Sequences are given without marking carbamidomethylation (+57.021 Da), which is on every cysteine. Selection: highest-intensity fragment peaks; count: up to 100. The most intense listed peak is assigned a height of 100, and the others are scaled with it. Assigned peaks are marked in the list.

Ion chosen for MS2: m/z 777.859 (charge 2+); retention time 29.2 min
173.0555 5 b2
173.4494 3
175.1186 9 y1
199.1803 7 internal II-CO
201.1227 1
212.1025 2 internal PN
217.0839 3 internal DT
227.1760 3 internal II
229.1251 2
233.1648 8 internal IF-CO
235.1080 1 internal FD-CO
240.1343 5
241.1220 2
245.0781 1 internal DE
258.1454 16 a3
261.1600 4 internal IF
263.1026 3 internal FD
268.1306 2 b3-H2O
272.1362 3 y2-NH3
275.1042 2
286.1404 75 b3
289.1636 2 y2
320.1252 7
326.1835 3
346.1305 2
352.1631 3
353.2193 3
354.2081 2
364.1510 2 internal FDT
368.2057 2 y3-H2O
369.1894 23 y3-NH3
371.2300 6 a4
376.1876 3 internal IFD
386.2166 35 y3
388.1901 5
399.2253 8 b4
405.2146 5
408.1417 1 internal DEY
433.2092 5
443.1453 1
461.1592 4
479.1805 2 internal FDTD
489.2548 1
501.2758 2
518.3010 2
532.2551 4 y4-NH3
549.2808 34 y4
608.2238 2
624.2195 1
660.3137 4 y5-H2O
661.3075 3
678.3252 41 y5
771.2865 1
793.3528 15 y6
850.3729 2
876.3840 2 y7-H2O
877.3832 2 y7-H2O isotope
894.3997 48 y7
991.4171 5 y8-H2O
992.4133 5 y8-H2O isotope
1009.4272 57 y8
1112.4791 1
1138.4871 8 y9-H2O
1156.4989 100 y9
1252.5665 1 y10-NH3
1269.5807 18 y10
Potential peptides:
  GDIIFDTDEYPNR, 0.99
Mods: none; Elemental formula: C68H99N17O25; Calculated mass: 1553.6998 Da; Matched intensity: 89%; Backbone bonds with an ion: 11 of 12; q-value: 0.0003; Protein match: Acetyl-CoA C-acetyltransferase (atoB, D5RE94); Neutral mass: 1553.703 Da

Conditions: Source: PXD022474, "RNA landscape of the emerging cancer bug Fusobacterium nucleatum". Sample species: Fusobacterium nucleatum subsp. nucleatum ATCC 23726. Recorded for this sample: strain: ATCC 23726. Protease: trypsin. Data were collected with HCD fragmentation on Orbitrap Fusion.